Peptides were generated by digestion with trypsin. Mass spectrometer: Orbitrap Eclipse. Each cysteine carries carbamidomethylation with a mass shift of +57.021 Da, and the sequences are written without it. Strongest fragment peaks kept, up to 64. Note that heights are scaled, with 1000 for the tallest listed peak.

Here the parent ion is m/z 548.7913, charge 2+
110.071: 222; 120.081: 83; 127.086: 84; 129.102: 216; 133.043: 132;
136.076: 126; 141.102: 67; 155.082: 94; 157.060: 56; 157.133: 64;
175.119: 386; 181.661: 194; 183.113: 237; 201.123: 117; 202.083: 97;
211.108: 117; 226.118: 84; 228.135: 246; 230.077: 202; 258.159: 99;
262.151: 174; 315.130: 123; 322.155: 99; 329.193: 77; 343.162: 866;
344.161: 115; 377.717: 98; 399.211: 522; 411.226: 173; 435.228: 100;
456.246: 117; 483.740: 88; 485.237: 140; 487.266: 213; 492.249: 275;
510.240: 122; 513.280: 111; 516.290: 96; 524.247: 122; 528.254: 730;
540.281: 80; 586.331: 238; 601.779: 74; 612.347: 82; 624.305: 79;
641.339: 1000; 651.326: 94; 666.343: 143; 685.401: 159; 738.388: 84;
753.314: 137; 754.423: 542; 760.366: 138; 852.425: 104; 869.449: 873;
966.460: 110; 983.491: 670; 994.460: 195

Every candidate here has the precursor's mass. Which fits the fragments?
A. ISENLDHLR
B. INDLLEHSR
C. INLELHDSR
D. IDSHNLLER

B = INDLLEHSR. Counting the matched b and y ions gives 5 for A, 14 for B, 7 for C and 3 for D.

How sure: 0.99
Annotated peaks: imm. H at 110.071; y1 at 175.119; int(ND-28) at 202.083; b2-17 at 211.108; b2 at 228.135; int(ND) at 230.077; y2 at 262.151; b3 at 343.162; y6^2 at 377.717; y3 at 399.211; y7^2 at 435.228; b4 at 456.246; y8-17^2 at 483.740; y8^2 at 492.249; y4-18 at 510.240; y4 at 528.254; precursor-17^2 at 540.281; y5-17 at 624.305; y5 at 641.339; y6 at 754.423; y7-17 at 852.425; y7 at 869.449; y8-17 at 966.460; y8 at 983.491